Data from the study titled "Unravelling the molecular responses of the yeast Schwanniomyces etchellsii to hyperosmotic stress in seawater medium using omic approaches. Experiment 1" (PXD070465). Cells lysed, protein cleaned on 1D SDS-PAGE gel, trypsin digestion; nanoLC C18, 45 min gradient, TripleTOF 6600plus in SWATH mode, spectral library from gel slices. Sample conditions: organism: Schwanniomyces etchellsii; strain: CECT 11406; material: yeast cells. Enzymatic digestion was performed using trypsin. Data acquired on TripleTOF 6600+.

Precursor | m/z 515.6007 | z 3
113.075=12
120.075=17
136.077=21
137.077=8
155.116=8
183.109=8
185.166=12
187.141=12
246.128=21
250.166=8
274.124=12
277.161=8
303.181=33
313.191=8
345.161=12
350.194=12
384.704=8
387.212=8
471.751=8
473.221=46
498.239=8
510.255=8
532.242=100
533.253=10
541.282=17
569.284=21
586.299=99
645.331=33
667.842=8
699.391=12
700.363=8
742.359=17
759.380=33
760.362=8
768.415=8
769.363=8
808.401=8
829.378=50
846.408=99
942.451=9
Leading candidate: C(+57.02)LAQLLSNINDQR (99%)
Molecular formula: C63H109N21O22S
Monoisotopic mass: 1543.7777 Da
Mass error: +1.7 ppm
Explained intensity: 71%
Bond coverage: 9 of 12
Measured neutral mass: 1543.780 Da
Residues whose order the peaks leave open: C1-L2, N10-D11, Q12-R13
Peak identities:
303.181: y2
532.242: y4
645.331: y5
759.380: y6
846.408: y7
274.124: b2
345.161: b3
473.221: b4
586.299: b5
699.391: b6
742.359: y6-NH3
829.378: y7-NH3
569.284: b5-NH3
768.415: b7-H2O
246.128: a2
313.191: int LAQ